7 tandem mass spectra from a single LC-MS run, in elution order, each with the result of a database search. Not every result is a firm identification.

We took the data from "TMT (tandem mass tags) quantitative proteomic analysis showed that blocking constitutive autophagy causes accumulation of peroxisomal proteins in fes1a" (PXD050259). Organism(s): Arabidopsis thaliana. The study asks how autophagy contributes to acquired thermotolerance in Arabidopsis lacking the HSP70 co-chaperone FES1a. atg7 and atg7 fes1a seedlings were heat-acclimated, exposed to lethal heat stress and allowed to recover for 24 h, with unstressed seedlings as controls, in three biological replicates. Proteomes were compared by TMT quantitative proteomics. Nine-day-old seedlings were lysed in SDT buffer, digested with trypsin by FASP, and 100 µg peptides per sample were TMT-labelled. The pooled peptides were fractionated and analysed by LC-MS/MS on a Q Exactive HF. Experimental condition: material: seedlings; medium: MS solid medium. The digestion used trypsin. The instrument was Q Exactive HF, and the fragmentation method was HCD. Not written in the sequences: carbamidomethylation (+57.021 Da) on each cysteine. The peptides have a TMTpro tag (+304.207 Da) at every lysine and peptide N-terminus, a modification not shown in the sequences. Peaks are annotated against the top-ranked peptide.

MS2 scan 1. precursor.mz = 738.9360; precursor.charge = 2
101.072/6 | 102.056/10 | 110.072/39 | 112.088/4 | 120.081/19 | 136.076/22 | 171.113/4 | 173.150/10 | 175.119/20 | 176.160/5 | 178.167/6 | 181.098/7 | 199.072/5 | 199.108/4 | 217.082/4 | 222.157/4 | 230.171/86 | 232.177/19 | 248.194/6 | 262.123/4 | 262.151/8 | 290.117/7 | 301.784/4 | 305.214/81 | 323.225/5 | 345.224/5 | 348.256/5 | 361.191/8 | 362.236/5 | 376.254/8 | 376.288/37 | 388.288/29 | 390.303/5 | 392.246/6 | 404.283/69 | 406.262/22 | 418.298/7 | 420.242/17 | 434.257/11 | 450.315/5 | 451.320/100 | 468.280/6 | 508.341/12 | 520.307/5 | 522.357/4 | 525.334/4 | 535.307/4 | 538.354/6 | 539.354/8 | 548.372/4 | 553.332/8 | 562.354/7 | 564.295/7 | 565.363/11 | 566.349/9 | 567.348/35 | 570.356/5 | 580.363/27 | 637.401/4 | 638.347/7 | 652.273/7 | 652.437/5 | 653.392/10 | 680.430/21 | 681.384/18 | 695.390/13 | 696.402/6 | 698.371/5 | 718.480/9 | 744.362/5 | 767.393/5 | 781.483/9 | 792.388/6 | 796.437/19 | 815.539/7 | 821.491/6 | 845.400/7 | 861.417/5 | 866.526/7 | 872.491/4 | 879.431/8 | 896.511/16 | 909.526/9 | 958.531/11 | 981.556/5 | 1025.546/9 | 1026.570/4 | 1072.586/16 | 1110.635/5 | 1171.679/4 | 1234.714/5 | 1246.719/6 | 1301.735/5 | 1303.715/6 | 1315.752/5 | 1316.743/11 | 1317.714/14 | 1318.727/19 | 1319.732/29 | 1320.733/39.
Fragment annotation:
mz,ion
102.056,E immonium
136.076,Y immonium
305.214,whole tag
376.288,a1
404.283,b1
451.320,y1
539.354,a2
562.354,y2-H2O
567.348,b2
580.363,y2
652.437,a3
680.430,b3
695.390,y3
781.483,b4
796.437,y4
896.511,b5
909.526,y5
1025.546,b6
1072.586,y6
Interpretation: VYLTDEK selected as M+1 - 0.99

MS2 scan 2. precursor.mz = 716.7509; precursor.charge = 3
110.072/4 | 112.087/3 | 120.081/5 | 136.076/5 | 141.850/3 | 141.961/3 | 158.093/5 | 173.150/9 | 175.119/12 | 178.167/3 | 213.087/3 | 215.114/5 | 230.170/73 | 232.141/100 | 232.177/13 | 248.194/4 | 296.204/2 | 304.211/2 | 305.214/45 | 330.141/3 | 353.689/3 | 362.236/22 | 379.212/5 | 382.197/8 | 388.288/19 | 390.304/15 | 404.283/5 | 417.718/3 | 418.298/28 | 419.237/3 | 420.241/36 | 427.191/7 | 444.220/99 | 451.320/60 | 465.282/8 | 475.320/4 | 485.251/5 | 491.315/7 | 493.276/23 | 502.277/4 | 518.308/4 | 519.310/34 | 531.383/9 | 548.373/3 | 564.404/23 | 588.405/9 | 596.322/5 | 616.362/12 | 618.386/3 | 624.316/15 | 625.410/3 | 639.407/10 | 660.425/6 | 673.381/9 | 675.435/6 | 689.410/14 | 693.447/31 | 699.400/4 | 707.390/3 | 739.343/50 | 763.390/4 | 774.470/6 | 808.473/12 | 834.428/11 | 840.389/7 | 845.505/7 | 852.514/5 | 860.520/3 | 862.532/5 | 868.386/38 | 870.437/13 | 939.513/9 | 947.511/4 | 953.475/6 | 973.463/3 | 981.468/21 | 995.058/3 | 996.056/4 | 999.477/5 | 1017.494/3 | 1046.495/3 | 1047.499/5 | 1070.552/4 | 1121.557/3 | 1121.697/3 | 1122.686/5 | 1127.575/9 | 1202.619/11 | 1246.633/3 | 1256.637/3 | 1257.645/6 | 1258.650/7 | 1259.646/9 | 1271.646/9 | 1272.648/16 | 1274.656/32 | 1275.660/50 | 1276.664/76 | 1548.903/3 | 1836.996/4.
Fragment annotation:
mz,ion
112.087,R-NH3 immonium
158.093,y1-NH3
175.119,y1
215.114,y2-NH3
232.141,y2
305.214,whole tag
330.141,y3-NH3
390.304,a1
418.298,b1
427.191,y4-NH3
444.220,y4
531.383,b2
618.386,internal NAK
639.407,b6++
660.425,b3
774.470,b4
845.505,b5
852.514,b10++
870.437,y8
Interpretation: ILENAKPLTDPDGR selected as M+1 - 0.99

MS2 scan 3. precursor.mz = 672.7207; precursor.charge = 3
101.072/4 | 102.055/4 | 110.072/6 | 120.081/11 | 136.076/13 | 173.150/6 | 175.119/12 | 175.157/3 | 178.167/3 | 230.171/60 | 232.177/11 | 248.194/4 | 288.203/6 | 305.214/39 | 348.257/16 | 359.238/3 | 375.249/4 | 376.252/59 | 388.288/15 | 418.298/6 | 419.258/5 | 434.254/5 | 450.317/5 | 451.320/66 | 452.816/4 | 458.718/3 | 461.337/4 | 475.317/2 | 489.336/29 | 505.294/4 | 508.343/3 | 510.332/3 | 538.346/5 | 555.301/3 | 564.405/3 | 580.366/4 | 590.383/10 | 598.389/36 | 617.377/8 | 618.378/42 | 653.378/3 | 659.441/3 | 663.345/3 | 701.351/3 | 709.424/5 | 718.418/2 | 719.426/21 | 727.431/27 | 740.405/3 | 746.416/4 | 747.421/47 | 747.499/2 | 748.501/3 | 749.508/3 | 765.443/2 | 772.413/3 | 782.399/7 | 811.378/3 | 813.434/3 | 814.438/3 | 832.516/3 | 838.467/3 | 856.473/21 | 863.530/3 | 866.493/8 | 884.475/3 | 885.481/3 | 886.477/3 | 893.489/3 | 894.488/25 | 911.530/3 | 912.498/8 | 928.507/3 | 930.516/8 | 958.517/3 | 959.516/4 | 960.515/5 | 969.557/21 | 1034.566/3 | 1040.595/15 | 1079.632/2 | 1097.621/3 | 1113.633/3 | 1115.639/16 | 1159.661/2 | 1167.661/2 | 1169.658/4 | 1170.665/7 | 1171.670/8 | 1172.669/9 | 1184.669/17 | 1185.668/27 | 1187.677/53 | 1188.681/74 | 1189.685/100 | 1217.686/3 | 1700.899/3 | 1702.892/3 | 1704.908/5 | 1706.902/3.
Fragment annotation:
mz,ion
120.081,F immonium
175.119,y1
305.214,whole tag
359.238,y3
419.258,b1
452.816,y5++
510.332,y6++
617.377,y8++
772.413,b8++
782.399,b4
912.498,b11-NH3++
Interpretation: NFTDVDDKIIAR selected as M+1 - 0.50; or none of these - 0.50

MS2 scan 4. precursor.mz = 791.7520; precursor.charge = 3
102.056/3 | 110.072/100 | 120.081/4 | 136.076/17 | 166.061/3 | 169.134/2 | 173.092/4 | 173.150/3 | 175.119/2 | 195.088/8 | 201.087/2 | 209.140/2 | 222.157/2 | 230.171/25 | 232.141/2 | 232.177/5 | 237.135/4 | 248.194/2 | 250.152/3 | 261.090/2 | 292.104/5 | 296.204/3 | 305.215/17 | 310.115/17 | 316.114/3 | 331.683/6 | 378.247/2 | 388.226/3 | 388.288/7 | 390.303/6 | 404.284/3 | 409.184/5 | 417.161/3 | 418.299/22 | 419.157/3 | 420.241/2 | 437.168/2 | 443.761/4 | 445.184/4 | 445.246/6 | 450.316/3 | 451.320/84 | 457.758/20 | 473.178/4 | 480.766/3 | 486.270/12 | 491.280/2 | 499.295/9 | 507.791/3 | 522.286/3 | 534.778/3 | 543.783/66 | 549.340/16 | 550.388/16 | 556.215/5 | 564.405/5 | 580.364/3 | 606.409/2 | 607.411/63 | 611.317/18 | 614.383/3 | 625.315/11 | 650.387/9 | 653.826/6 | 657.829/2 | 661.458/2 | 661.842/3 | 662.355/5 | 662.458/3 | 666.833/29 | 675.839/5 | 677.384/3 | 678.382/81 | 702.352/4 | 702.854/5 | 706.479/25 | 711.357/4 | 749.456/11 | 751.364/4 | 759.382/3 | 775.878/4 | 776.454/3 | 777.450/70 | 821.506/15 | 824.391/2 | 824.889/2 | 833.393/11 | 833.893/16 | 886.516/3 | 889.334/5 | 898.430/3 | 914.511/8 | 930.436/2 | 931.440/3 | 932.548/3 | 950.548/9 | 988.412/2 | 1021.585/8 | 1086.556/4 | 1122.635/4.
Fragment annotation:
mz,ion
102.056,E immonium
110.072,H immonium
136.076,Y immonium
173.092,internal TA
195.088,internal HG
201.087,internal AE
209.140,internal VH-CO
237.135,internal VH
261.090,internal ME
305.215,whole tag
310.115,internal HGD
316.114,internal AED
390.303,a1
409.184,internal VHGD
417.161,internal TAED
418.299,b1
437.168,internal GDYT
451.320,y1
457.758,b5++
473.178,internal HGDY
486.270,b6++
534.778,b7-H2O++
543.783,b7++
549.340,b2
550.388,y2
607.411,y3
625.315,b8++
650.387,a3
666.833,b9-H2O++
675.839,b9++
678.382,b3
702.352,b10-H2O++
702.854,b10-H2O++ iso1
706.479,y4
711.357,b10++
749.456,a4
775.878,b11++
777.450,b4
821.506,y5
824.391,b12-H2O++
824.889,b12-H2O++ iso1
833.393,b12++
833.893,b12++ iso1
886.516,a5
914.511,b5
950.548,y6
1021.585,y7
1086.556,b7
1122.635,y8
Interpretation: LMEVHGDYTAEDVGVK selected as M+2 - 0.99

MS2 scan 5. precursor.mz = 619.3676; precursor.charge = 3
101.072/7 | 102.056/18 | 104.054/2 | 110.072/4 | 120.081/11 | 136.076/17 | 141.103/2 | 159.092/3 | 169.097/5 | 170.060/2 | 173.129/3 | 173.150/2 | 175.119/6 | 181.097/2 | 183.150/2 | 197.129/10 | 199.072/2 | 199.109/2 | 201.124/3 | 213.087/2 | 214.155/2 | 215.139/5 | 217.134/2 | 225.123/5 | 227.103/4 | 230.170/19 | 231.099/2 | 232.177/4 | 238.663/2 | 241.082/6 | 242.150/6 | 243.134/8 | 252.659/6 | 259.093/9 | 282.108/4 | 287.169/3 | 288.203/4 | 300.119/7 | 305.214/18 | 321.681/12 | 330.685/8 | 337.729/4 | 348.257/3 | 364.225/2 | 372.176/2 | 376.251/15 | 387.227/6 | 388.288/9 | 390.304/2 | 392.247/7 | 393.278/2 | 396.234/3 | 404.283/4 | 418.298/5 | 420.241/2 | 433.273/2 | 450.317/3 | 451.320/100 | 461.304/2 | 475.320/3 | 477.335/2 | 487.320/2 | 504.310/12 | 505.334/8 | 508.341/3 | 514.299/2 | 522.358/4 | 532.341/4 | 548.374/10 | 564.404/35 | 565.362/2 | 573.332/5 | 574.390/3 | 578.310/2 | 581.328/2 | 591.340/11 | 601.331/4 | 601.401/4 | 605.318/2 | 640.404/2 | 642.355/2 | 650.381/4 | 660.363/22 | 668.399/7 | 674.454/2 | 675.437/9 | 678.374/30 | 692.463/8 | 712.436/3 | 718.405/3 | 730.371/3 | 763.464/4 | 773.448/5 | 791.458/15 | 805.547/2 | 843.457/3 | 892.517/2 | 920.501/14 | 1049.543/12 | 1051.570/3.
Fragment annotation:
mz,ion
101.072,Q immonium
102.056,E immonium
173.129,internal SL-CO
201.124,internal SL
214.155,internal LQ-CO
215.139,internal LE-CO
225.123,internal LE-H2O
231.099,internal EE-CO
241.082,internal EE-H2O
242.150,internal LQ
243.134,internal LE
259.093,internal EE
305.214,whole tag
348.257,a1
372.176,internal LEE
376.251,b1
451.320,y1
504.310,b2
564.404,y2
573.332,b3-H2O
591.340,b3
650.381,a4
660.363,b4-H2O
674.454,y3-H2O
675.437,y3-NH3
678.374,b4
692.463,y3
763.464,a5
773.448,b5-H2O
791.458,b5
805.547,y4
920.501,b6
1049.543,b7
Interpretation: AQSSLEELQLK selected as M+2 - 0.99

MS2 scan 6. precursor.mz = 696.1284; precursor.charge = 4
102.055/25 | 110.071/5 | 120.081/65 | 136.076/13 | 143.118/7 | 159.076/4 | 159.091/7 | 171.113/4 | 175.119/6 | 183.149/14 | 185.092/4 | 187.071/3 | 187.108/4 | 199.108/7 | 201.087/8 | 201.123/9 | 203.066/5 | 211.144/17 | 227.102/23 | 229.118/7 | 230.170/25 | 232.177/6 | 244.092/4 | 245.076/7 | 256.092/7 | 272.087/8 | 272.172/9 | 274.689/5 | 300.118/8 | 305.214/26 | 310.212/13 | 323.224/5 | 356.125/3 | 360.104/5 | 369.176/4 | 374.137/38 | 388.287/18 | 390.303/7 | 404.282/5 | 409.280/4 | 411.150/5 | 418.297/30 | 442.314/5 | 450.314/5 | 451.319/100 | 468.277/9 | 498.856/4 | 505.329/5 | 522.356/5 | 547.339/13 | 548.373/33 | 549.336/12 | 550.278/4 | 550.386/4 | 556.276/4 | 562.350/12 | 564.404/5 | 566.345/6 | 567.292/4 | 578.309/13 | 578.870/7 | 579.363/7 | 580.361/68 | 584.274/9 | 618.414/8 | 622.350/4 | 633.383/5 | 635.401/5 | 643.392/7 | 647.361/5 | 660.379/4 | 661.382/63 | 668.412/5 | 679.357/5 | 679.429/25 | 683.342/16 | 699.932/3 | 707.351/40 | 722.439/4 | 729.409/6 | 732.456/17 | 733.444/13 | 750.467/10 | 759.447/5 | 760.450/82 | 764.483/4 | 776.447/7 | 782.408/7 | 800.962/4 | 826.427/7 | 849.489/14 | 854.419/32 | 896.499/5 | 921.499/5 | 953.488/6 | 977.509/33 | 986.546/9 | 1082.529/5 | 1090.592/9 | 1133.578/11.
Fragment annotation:
mz,ion
102.055,E immonium
305.214,whole tag
310.212,internal PLV
356.125,internal PEM[Oxidation]-H2O
374.137,internal PEM[Oxidation]
390.303,a1
409.280,internal PLVV
418.297,b1
451.319,y1
547.339,b2
562.350,y2-H2O
580.361,y2
584.274,internal PEM[Oxidation]PL
633.383,a3
661.382,b3
679.429,y3
683.342,internal PEM[Oxidation]PLV
732.456,y4-H2O
733.444,y4-NH3
750.467,y4
760.450,b4
953.488,y15-H2O++
986.546,b6
1133.578,b7
Interpretation: IENVPEM[Oxidation]PLVVSDSAEAVEK selected as M+1 - 0.99

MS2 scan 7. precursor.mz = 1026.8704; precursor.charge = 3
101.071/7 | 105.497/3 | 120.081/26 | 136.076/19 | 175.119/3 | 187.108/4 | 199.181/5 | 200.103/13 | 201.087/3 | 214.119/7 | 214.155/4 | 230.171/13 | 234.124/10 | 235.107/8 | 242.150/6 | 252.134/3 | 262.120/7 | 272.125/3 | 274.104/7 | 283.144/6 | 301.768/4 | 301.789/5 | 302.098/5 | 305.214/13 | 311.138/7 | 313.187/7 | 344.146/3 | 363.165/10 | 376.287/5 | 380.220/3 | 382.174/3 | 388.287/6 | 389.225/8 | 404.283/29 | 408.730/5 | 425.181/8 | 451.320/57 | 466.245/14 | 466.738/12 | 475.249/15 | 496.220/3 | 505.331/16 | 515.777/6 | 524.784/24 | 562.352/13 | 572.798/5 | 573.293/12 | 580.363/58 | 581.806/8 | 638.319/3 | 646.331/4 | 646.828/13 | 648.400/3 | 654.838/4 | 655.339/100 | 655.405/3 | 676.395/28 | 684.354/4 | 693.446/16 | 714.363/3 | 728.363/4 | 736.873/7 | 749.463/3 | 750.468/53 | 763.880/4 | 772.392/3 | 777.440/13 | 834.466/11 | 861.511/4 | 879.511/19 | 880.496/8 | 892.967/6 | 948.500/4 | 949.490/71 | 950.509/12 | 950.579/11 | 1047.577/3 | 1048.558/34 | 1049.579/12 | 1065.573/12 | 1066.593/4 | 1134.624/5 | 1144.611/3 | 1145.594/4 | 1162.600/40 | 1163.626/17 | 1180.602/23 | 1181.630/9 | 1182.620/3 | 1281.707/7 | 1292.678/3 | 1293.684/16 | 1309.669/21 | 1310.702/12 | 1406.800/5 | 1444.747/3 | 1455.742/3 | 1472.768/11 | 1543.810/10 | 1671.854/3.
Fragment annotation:
mz,ion
101.071,Q immonium
120.081,F immonium
136.076,Y immonium
200.103,internal AQ
201.087,internal AE
214.119,internal VN
214.155,internal QL-CO
234.124,internal NF-CO
235.107,internal YA
242.150,internal QL
262.120,internal NF
272.125,internal GDV
274.104,internal TGD
283.144,internal FY-CO
302.098,internal DDA
305.214,whole tag
311.138,internal FY
313.187,internal AQL
344.146,internal IDD
363.165,internal YAQ
376.287,a1
382.174,internal FYA
404.283,b1
425.181,internal NFY
451.320,y1
496.220,internal NFYA
505.331,b2
562.352,b3
580.363,y2
648.400,a4
676.395,b4
693.446,y3
750.468,y4
777.440,b5
834.466,b6
879.511,y5
949.490,b7
1048.558,b8
1065.573,y7
1162.600,b9
1180.602,y8
1293.684,y9
1309.669,b10
Interpretation: VTGNTGDVNFYAQLIDDAEGLEK selected as M+1 - 0.99